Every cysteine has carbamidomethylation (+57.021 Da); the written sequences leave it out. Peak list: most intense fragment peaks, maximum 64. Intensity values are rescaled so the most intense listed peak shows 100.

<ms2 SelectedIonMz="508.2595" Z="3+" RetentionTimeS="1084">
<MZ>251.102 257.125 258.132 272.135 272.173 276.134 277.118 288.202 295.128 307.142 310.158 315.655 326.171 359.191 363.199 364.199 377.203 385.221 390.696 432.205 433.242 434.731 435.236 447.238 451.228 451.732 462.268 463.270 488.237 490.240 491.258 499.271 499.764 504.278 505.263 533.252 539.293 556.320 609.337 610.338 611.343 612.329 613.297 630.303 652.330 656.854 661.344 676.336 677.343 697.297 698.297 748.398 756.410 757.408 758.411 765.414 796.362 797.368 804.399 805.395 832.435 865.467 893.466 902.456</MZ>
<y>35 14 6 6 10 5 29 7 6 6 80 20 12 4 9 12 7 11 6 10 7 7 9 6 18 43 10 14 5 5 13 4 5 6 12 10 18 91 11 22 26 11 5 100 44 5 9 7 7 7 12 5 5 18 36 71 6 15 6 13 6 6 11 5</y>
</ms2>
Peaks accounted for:
  272.135 b2
  272.173 y2
  307.142 y5-NH3++
  315.655 y5++
  385.221 b3
  432.205 y3
  447.238 b6++
  533.252 y4
  539.293 b5
  630.303 y5
  865.467 a6
  893.466 b6
Leading candidate: DRLPGK[Biotin]PTCPR - 0.90
Monoisotopic mass: 1521.7544 Da
Explained intensity: 20%
Neutral mass: 1521.757 Da

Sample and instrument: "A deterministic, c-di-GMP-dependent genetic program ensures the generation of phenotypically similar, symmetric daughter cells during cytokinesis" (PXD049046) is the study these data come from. The analysed material came from Myxococcus xanthus. Sample details: material: cells; treatment: biotin 100 µM and cephalexin 35 µg/ml; time: 4 h; medium: 1% CTT liquid medium; extract: streptavidin enrichment of biotinylated proteins, on-bead tryptic digest. Digested with trypsin. Fragment spectra were generated by HCD and measured on Orbitrap Exploris 480.